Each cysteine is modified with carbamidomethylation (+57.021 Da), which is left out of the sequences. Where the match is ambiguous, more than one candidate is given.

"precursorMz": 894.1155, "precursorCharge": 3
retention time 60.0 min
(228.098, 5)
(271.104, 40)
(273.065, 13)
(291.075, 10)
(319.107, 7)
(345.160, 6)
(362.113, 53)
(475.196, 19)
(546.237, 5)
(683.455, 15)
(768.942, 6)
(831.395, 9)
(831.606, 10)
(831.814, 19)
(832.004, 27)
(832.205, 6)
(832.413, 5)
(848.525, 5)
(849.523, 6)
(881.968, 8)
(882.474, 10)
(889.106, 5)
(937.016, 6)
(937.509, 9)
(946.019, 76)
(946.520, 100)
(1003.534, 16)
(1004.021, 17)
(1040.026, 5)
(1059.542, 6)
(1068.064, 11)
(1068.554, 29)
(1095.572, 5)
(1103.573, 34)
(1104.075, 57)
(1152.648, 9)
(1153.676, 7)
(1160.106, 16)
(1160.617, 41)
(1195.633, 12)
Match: [Carbamyl]-SCALAEDPQELRDGFQHPARLVK
Match probability: 0.90
Lower-ranked matches: n/a
Modified residues: carbamylation on the N-terminus
Precursor mass error: +2.2 ppm
Matched intensity: 68%
Bonds covered: 8 of 22
What each peak is: y16++ isotope = 946.520 | y16++ = 946.019 | y19++ isotope = 1104.075 | b3+ = 362.113 | y20++ isotope = 1160.617 | y19++ = 1103.573 | b4+ = 475.196 | y17++ = 1003.534 | y20++ = 1160.106 | y6+ = 683.455 | b2-H2O+ = 273.065 | y21++ = 1195.633 | y18++ = 1068.064 | b2+ = 291.075 | y16-NH3++ = 937.509 | y16-H2O++ = 937.016 | y18-NH3++ = 1059.542 | y13++ = 768.942 | internal CAL = 345.160 | b5+ = 546.237

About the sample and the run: The biological material was derived from Homo sapiens. Recorded for this sample: strain: U2OS; treatment: untreated; time: 0 h; extract: His10-SUMO-2 conjugate purification (denaturing). Proteins were cut into peptides with trypsin. The method of fragmentation was HCD.